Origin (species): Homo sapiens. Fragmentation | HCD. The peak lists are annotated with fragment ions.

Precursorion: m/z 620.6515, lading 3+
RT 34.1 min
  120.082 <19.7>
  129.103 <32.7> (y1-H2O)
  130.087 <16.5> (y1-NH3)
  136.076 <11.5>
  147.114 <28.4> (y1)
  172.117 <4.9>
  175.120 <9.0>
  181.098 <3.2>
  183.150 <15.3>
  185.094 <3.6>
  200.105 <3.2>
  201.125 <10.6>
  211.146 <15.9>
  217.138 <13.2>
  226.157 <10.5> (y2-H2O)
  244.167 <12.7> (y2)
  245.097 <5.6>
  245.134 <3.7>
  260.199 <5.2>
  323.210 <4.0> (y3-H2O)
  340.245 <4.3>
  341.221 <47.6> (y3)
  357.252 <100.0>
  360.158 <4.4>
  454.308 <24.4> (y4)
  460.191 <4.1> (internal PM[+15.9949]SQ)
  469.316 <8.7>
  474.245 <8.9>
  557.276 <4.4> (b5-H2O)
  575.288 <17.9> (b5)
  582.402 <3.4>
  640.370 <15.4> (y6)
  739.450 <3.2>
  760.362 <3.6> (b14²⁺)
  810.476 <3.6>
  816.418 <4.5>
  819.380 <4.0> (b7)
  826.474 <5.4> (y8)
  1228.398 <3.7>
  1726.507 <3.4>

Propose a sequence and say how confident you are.
KMLSDPM[+15.9949]SQSVADLPPK
Reliability: high, 99%

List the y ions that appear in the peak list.
y1, y2, y3, y4, y6 and y8.

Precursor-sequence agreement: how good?
A theoretical m/z of 620.6462 puts the error at +8.5 ppm.

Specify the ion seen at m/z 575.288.
The peak at m/z 575.288 is the ion b5, which here means the first 5 residues (KMLSD), charge 1+.

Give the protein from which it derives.
G protein-activated inward rectifier potassium channel 1 (KCNJ3, P48549), residues 457 to 473.